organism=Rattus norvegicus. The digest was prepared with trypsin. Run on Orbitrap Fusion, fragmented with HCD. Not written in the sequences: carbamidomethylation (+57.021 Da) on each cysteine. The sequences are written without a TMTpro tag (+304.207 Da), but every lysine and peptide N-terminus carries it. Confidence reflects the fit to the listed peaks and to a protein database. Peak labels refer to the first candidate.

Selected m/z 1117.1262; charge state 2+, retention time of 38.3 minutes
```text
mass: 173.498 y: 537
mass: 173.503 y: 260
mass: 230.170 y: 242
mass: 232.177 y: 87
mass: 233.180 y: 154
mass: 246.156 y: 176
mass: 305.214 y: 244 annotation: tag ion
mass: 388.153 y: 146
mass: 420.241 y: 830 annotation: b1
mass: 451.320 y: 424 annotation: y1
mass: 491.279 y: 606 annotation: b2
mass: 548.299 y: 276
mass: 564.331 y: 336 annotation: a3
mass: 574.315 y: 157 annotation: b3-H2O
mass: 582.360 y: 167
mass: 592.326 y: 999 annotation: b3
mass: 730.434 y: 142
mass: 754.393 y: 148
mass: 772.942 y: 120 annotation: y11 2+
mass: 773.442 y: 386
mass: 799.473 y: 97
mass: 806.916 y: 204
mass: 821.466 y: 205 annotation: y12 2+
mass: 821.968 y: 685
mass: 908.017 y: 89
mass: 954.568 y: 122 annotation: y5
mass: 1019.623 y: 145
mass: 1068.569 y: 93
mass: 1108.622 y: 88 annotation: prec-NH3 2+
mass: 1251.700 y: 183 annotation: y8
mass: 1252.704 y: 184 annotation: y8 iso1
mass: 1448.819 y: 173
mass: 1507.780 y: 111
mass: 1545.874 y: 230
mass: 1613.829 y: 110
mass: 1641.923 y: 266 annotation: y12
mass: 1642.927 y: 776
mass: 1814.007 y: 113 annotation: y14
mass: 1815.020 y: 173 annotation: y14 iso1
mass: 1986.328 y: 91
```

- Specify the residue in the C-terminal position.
  That is lysine (K).

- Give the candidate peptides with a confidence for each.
  DATPPPVPAERPSYK
Reliability: 0.99
Also possible: n/a

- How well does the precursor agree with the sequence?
  Since the calculated m/z is 1117.1273, the error works out to -0.9 ppm.